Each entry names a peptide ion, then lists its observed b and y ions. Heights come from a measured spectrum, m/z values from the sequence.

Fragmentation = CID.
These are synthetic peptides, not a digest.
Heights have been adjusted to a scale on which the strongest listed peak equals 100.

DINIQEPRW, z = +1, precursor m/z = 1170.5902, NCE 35
{1055.563, 100} [y8]
{458.251, 35} [y3]
{966.500, 10} [b8]
{828.436, 4} [y6]
{713.346, 3} [b6]
{942.479, 3} [y7]
{715.352, 2} [y5]
{456.245, 1} [b4]

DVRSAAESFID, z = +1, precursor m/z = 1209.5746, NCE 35
{1094.548, 100} [y10]
{1076.537, 24} [b10]
{729.353, 7} [b7]
{963.453, 7} [b9]
{816.385, 2} [b8]
{995.479, 2} [y9]

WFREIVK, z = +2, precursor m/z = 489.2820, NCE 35
{831.451, 100} [b6]
{732.383, 33} [b5]
{619.299, 16} [b4]
{147.113, 11} [y1]
{246.181, 10} [y2]
{644.409, 10} [y5]
{359.265, 9} [y3]
{791.477, 6} [y6]
{366.695, 3} [b5(2+)]
{396.242, 3} [y6(2+)]
{416.229, 2} [b6(2+)]
{244.658, 1} [y4(2+)]
{334.155, 1} [b2]

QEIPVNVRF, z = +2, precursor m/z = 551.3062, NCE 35
{366.214, 100} [y6(2+)]
{731.420, 80} [y6]
{371.193, 24} [b3]
{535.299, 17} [y4]
{322.187, 12} [y2]
{258.108, 10} [b2]
{844.504, 9} [y7]
{422.756, 8} [y7(2+)]
{468.245, 8} [b4]
{421.256, 6} [y3]
{468.767, 4} [b8(2+)]
{634.367, 4} [y5]
{166.086, 2} [y1]
{936.526, 2} [b8]

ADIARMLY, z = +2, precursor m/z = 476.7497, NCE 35
{771.418, 100} [b7]
{182.081, 59} [y1]
{653.344, 48} [y5]
{383.718, 45} [y6(2+)]
{386.213, 34} [b7(2+)]
{658.334, 24} [b6]
{766.428, 20} [y6]
{582.307, 17} [y4]
{295.165, 15} [y2]
{300.155, 13} [b3]
{371.193, 8} [b4]
{426.206, 7} [y3]
{527.294, 7} [b5]
{187.071, 6} [b2]
{329.671, 3} [b6(2+)]
{441.231, 3} [y7(2+)]
{881.455, 1} [y7]

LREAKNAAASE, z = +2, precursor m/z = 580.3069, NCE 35
{463.264, 100} [b9(2+)]
{854.484, 74} [b8]
{506.780, 67} [b10(2+)]
{598.367, 56} [b5]
{783.447, 54} [b7]
{925.521, 39} [b9]
{562.247, 38} [y6]
{427.746, 33} [b8(2+)]
{470.272, 33} [b4]
{712.410, 31} [b6]
{235.092, 26} [y2]
{392.227, 26} [b7(2+)]
{445.714, 18} [y9(2+)]
{399.235, 15} [b3]
{270.192, 13} [b2]
{306.130, 13} [y3]
{890.421, 10} [y9]
{377.167, 8} [y4]
{448.204, 8} [y5]
{356.709, 7} [b6(2+)]
{523.765, 7} [y10(2+)]
{761.379, 7} [y8]
{690.342, 3} [y7]
{1012.553, 3} [b10]
{381.193, 2} [y8(2+)]

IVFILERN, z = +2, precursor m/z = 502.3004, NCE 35
{791.441, 100} [y6]
{473.312, 41} [b4]
{531.289, 37} [y4]
{436.274, 35} [b7(2+)]
{418.204, 33} [y3]
{213.160, 31} [b2]
{871.540, 31} [b7]
{396.224, 20} [y6(2+)]
{586.396, 20} [b5]
{644.373, 19} [y5]
{360.228, 16} [b3]
{445.758, 15} [y7(2+)]
{289.162, 8} [y2]
{715.439, 5} [b6]
{890.509, 2} [y7]

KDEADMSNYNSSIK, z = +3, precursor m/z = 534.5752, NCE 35
{711.367, 100} [y6]
{548.304, 96} [y5]
{690.276, 82} [b6]
{559.236, 79} [b5]
{413.209, 68} [y7(2+)]
{527.711, 64} [b9(2+)]
{456.725, 57} [y8(2+)]
{825.410, 57} [y7]
{389.158, 54} [b7(2+)]
{522.245, 36} [y9(2+)]
{728.306, 36} [b13(2+)]
{446.179, 32} [b8(2+)]
{777.308, 32} [b7]
{356.187, 29} [y6(2+)]
{434.261, 29} [y4]
{891.351, 25} [b8]
{584.732, 21} [b10(2+)]
{628.248, 21} [b11(2+)]
{912.442, 18} [y8]
{345.642, 14} [b6(2+)]
{347.229, 14} [y3]
{444.209, 11} [b4]
{615.277, 11} [y11(2+)]
{737.312, 11} [y13(2+)]
{260.197, 7} [y2]
{671.764, 7} [b12(2+)]
{679.798, 7} [y12(2+)]
{373.172, 4} [b3]
{1054.415, 4} [b9]

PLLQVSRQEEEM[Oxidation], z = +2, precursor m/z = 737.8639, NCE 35
{924.373, 100} [y7]
{655.341, 76} [b11(2+)]
{681.240, 71} [y5]
{1180.632, 71} [b10]
{1051.589, 67} [b9]
{1023.441, 66} [y8]
{1309.675, 49} [b11]
{794.488, 37} [b7]
{1151.500, 37} [y9]
{551.355, 33} [b5]
{452.287, 30} [b4]
{837.341, 30} [y6]
{922.547, 30} [b8]
{1264.584, 30} [y10]
{590.820, 29} [b10(2+)]
{632.796, 20} [y10(2+)]
{324.228, 19} [b3]
{526.298, 16} [b9(2+)]
{638.387, 14} [b6]
{553.181, 13} [y4]
{295.096, 11} [y2]
{424.138, 10} [y3]
{512.224, 10} [y8(2+)]
{211.144, 4} [b2]
{576.253, 4} [y9(2+)]
{462.690, 3} [y7(2+)]
{689.338, 3} [y11(2+)]
{1377.668, 3} [y11]
{397.748, 1} [b7(2+)]

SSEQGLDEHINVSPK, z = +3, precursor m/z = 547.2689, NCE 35
{733.368, 100} [y13(2+)]
{604.817, 67} [y11(2+)]
{668.846, 51} [y12(2+)]
{605.770, 49} [b11(2+)]
{462.251, 33} [y8(2+)]
{519.764, 28} [y9(2+)]
{489.194, 24} [b5]
{576.306, 15} [y10(2+)]
{698.821, 12} [b13(2+)]
{776.884, 11} [y14(2+)]
{432.173, 10} [b4]
{602.278, 7} [b6]
{717.305, 7} [b7]
{175.071, 6} [b2]
{304.114, 5} [b3]
{331.198, 4} [y3]
{397.730, 4} [y7(2+)]
{655.305, 4} [b12(2+)]
{244.166, 3} [y2]
{492.207, 3} [b9(2+)]
{657.393, 3} [y6]
{747.347, 3} [b14(2+)]
{430.266, 2} [y4]
{1038.521, 1} [y9]

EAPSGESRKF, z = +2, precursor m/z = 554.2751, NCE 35
{454.235, 100} [y8(2+)]
{489.754, 12} [y9(2+)]
{537.314, 7} [y4]
{907.463, 6} [y8]
{471.736, 4} [b9(2+)]
{723.378, 4} [y6]
{810.410, 3} [y7]
{405.709, 2} [y7(2+)]
{666.357, 1} [y5]

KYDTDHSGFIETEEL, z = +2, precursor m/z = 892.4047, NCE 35
{826.857, 100} [b14(2+)]
{762.336, 47} [b13(2+)]
{1164.532, 37} [b10]
{1293.575, 29} [b11]
{1051.448, 18} [b9]
{760.326, 15} [b6]
{1161.542, 10} [y10]
{1377.617, 10} [y12]
{623.267, 9} [b5]
{828.357, 9} [y14(2+)]
{847.358, 9} [b7]
{697.815, 8} [b12(2+)]
{1394.622, 8} [b12]
{1492.644, 7} [y13]
{647.291, 6} [b11(2+)]
{407.193, 5} [b3]
{689.312, 5} [y12(2+)]
{733.361, 5} [y6]
{1276.569, 5} [y11]
{1523.665, 5} [b13]
{491.235, 4} [y4]
{620.277, 4} [y5]
{1024.483, 4} [y9]
{582.770, 3} [b10(2+)]
{638.788, 3} [y11(2+)]
{746.826, 3} [y13(2+)]
{904.380, 3} [b8]
{1655.707, 3} [y14]
{292.166, 2} [b2]
{390.187, 2} [y3]
{526.228, 2} [b9(2+)]
{937.451, 1} [y8]

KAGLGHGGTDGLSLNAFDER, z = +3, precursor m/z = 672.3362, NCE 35
{532.772, 100} [y9(2+)]
{751.337, 77} [y6]
{632.836, 75} [b14(2+)]
{856.424, 65} [b18(2+)]
{576.294, 63} [b13(2+)]
{951.453, 55} [y8]
{304.162, 46} [y2]
{566.257, 43} [y4]
{637.294, 42} [y5]
{689.857, 39} [b15(2+)]
{725.376, 37} [b16(2+)]
{726.342, 36} [y14(2+)]
{447.725, 32} [b10(2+)]
{864.421, 29} [y7]
{943.953, 27} [y19(2+)]
{798.910, 20} [b17(2+)]
{476.236, 17} [b11(2+)]
{419.188, 11} [y3]
{1064.537, 10} [y9]
{564.325, 9} [b6]
{920.945, 9} [b19(2+)]
{618.796, 8} [y11(2+)]
{894.443, 8} [b10]
{621.347, 7} [b7]
{879.924, 7} [y17(2+)]
{1121.559, 7} [y10]
{432.714, 5} [y7(2+)]
{779.416, 5} [b9]
{794.871, 4} [y15(2+)]
{823.382, 4} [y16(2+)]
{908.435, 4} [y18(2+)]
{370.245, 3} [b4]
{390.212, 3} [b9(2+)]
{427.266, 3} [b5]
{561.283, 3} [y10(2+)]
{282.666, 2} [b6(2+)]
{697.831, 2} [y13(2+)]
{1151.580, 2} [b13]
{1264.664, 2} [b14]
{311.177, 1} [b7(2+)]
{376.172, 1} [y6(2+)]
{678.368, 1} [b8]
{1236.585, 1} [y11]

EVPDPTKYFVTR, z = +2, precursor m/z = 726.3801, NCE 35
{612.325, 100} [y10(2+)]
{506.285, 44} [y8(2+)]
{1011.562, 12} [y8]
{661.859, 10} [y11(2+)]
{685.367, 7} [y5]
{1223.642, 6} [y10]
{276.167, 4} [y2]
{813.462, 4} [y6]
{522.303, 3} [y4]
{539.266, 2} [b9(2+)]
{563.798, 2} [y9(2+)]
{1126.589, 2} [y9]
{375.235, 1} [y3]